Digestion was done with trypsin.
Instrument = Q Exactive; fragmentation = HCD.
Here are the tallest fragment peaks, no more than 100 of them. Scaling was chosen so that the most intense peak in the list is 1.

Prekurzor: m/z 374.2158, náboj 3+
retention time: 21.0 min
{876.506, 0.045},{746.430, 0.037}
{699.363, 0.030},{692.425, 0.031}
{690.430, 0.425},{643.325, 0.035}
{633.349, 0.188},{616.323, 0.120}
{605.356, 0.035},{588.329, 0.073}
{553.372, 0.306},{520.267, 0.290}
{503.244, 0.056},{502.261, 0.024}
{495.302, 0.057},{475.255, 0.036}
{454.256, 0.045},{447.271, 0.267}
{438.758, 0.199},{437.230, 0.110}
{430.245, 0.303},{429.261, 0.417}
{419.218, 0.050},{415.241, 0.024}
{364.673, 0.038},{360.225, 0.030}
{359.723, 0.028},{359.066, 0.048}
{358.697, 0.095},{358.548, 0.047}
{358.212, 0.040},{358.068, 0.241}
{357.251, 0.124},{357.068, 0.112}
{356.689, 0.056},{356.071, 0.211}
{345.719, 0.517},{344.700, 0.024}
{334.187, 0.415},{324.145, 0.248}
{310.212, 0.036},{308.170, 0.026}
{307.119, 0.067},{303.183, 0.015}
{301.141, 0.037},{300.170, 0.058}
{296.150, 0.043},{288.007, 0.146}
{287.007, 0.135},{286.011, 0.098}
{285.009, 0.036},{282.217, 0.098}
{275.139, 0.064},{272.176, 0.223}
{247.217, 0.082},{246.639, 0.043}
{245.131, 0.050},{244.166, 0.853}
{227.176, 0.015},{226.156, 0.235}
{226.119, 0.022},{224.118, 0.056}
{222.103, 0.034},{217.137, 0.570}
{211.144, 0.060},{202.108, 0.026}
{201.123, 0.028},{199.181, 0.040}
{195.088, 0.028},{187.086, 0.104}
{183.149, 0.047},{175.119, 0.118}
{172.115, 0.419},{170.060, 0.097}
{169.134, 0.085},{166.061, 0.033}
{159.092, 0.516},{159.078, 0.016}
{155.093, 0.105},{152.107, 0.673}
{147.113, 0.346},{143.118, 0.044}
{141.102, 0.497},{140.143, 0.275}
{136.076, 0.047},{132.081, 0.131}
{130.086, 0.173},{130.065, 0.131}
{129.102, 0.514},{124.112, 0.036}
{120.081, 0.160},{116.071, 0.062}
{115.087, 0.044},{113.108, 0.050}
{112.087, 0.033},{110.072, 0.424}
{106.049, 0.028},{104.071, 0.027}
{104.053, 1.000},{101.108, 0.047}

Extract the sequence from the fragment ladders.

Precursor m/z = 374.2158, charge = 3+, neutral mass = 1119.626 Da.

y fragments, read from the C-terminus, starting with one water and one proton (19.018):
y1 147.113: +128.095 = K
y2 244.166: +97.053 = P
y3 357.251: +113.085 = L/I
y 553.372: +196.121 = a gap that may be P + V (this step gives no order)
y 690.430: +137.058 = H
y 876.506: +186.076 = W
From the final y ion to the whole peptide (MH+): 244.13 = a gap that may be F + P, or L/I + M (this step gives no order)

From these steps alone: [244.13]WH[196.121]LPK. L is written for L/I.

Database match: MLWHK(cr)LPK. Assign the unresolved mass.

ML accounts for the 244.13 gap (calc. 244.125).
K(cr) accounts for the 196.121 gap (calc. 196.121).
Its calculated mass is 1119.626 Da, and the precursor gives 1119.626.

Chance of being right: 0.90
Ion assignments:
101.108 immonium K
104.053 immonium M
110.072 immonium H
129.102 y1-18
130.086 y1-17
147.113 y1
159.092 immonium W
217.137 a2
226.156 y2-18
244.166 y2
245.131 b2
345.719 y5^2+
357.251 y3
430.245 y6-17^2+
437.230 internal-LWH
438.758 y6^2+
447.271 internal-HK(cr)L
495.302 y7^2+
520.267 internal-WHK(cr)
553.372 y4
633.349 internal-LWHK(cr)
690.430 y5
876.506 y6